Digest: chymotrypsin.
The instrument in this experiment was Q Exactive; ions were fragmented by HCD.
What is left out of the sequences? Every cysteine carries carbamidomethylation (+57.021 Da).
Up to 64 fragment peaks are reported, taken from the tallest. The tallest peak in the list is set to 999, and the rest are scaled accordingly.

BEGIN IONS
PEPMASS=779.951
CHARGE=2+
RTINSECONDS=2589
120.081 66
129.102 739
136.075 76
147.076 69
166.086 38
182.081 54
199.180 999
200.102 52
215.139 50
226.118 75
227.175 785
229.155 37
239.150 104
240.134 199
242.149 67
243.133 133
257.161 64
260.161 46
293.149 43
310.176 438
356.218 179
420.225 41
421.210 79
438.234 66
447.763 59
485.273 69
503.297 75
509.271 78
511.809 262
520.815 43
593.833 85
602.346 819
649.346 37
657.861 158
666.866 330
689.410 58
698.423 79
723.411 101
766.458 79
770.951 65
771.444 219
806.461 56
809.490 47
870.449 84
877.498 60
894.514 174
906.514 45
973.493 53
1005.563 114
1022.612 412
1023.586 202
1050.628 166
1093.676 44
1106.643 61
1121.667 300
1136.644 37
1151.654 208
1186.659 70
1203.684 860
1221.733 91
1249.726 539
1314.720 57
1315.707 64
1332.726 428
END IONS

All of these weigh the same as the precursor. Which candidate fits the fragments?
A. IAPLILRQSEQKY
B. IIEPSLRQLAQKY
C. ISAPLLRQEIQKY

Candidate B: IIEPSLRQLAQKY. For the b and y ions, the match counts are 7 for A, 17 for B and 7 for C.

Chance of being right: 99%
What each peak is: 199.18 a2; 1203.68 y10; 602.35 y10(2+); 227.18 b2; 1249.73 b11; 310.18 y2; 1332.73 y11; 666.87 y11(2+); 1121.67 b10; 771.44 prec-NH3(2+); 356.22 b3; 1050.63 b9; 657.86 y11-H2O(2+); 243.13 IE internal; 723.41 y12(2+); 1221.73 a11; 593.83 y10-NH3(2+); 421.21 y3-NH3; 509.27 y4; 136.08 Y immonium; 1186.66 y10-NH3; 242.15 QL internal; 438.23 y3; 770.95 prec-H2O(2+); 257.16 QK internal; 1315.71 y11-NH3; 689.41 b12(2+); 1314.72 y11-H2O; 182.08 y1; 200.10 AQ internal; 215.14 IE-CO internal; 809.49 b7; 906.51 y7; 1093.68 a10; 293.15 y2-NH3; 420.23 y3-H2O